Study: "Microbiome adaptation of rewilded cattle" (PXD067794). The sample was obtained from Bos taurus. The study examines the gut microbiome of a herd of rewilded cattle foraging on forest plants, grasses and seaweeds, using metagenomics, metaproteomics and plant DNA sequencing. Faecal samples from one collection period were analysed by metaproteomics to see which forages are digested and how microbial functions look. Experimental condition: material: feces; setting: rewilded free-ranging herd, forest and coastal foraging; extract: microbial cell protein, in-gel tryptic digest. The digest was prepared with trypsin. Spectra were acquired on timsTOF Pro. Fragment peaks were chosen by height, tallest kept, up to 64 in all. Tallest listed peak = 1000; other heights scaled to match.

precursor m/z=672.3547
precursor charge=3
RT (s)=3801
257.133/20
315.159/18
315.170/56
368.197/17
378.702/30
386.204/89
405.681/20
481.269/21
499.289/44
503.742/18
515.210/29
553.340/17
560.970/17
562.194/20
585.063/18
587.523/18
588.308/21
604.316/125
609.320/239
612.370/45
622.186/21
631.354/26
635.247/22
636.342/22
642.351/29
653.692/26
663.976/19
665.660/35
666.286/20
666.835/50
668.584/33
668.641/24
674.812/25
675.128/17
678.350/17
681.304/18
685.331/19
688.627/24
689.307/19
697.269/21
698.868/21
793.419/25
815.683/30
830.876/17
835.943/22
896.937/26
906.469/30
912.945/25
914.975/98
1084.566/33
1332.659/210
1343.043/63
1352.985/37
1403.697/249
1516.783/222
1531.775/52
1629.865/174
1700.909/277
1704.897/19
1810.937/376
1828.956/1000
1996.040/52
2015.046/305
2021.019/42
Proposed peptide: SVQALIADFRGTPTFTYK, probability 90%
Mods: none
Formula: C93H143N23O27
Monoisotopic mass: 2014.0524 Da
Precursor error: -5.0 ppm
Share of listed intensity explained: 68%
Bond coverage: 8 of 17
Protein: Syntaxin-binding protein 1 (STXBP2, F1MHC2)
Residues: 83-100
Protein's organism: Bos taurus
Precursor neutral mass: 2014.042 Da
Fragment matches: 378.702 (y6++), 609.320 (y10++), 1332.659 (y11), 666.835 (y11++), 1403.697 (y12), 1516.783 (y13), 1629.865 (y14), 1700.909 (y15), 1828.956 (y16), 914.975 (y16++), 315.170 (b3), 386.204 (b4), 499.289 (b5), 612.370 (b6), 1810.937 (y16-H2O), 906.469 (y16-NH3++), 368.197 (b4-H2O), 1084.566 (b10-NH3)